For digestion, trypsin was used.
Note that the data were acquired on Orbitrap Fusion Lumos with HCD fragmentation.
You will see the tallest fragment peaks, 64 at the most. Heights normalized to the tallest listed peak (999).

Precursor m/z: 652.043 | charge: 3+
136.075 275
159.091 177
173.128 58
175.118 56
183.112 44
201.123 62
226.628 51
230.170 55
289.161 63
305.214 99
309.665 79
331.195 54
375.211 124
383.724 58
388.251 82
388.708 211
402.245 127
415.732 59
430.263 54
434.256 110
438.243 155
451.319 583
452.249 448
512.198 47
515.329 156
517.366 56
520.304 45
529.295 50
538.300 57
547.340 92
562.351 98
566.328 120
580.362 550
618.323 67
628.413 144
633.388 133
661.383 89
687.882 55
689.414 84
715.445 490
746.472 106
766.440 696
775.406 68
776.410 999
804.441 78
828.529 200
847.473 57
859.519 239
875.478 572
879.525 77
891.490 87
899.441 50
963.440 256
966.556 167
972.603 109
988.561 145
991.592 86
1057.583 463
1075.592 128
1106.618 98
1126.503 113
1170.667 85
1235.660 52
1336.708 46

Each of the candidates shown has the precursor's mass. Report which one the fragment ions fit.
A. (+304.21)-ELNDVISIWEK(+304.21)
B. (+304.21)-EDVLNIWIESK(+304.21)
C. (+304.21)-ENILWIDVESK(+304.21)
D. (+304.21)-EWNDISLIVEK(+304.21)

Option A.

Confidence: 0.99
Explained peaks:
159.091  imm(W)
173.128  int. IS-CO
183.112  int. IS-H2O
201.123  int. IS
305.214  tag ion
375.211  y3-NH3++
383.724  y3++
434.256  b1+
451.319  y1+
547.340  b2+
562.351  y2-H2O+
580.362  y2+
633.388  a3+
661.383  b3+
766.440  y3+
776.410  b4+
875.478  b5+
879.525  y4+
966.556  y5+
988.561  b6+
1057.583  b7-H2O+
1075.592  b7+
1170.667  b8-H2O+